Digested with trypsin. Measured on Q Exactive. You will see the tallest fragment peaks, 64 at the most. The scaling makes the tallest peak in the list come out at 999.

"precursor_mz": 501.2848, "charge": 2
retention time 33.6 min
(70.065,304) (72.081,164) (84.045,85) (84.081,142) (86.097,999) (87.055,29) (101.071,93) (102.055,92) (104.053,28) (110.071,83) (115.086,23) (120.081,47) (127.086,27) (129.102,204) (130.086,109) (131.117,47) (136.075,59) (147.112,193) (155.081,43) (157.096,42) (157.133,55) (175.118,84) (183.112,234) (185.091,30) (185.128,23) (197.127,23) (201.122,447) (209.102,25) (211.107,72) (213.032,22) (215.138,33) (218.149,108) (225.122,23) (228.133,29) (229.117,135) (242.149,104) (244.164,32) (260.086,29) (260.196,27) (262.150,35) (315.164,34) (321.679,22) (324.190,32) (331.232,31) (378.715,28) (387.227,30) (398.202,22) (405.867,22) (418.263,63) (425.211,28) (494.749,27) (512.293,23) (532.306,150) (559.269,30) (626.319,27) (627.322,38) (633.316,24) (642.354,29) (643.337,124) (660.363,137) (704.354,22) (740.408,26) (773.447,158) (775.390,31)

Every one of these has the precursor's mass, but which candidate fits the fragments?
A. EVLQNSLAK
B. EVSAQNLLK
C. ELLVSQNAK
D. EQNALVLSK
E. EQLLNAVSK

Answer: A
For the b and y ions, the match counts are 9 for A, 6 for B, 2 for C, 1 for D and 1 for E.

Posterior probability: 99%
Peak identities: 72.081 [Imm-V] | 84.045 [Imm-E-H2O] | 84.081 [Imm-K-NH3] | 86.097 [Imm-L/I] | 87.055 [Imm-N] | 101.071 [Imm-Q] | 102.055 [a1] | 129.102 [y1-H2O] | 130.086 [y1-NH3] | 147.112 [y1] | 157.133 [int. LA-CO] | 185.128 [int. LA] | 201.122 [a2] | 211.107 [b2-H2O] | 218.149 [y2] | 229.117 [b2] | 242.149 [int. LQ] | 315.164 [int. NSL] | 321.679 [y6-H2O 2+] | 324.190 [b3-H2O] | 331.232 [y3] | 378.715 [y7-NH3 2+] | 387.227 [y7 2+] | 418.263 [y4] | 532.306 [y5] | 642.354 [y6-H2O] | 643.337 [y6-NH3] | 660.363 [y6] | 773.447 [y7]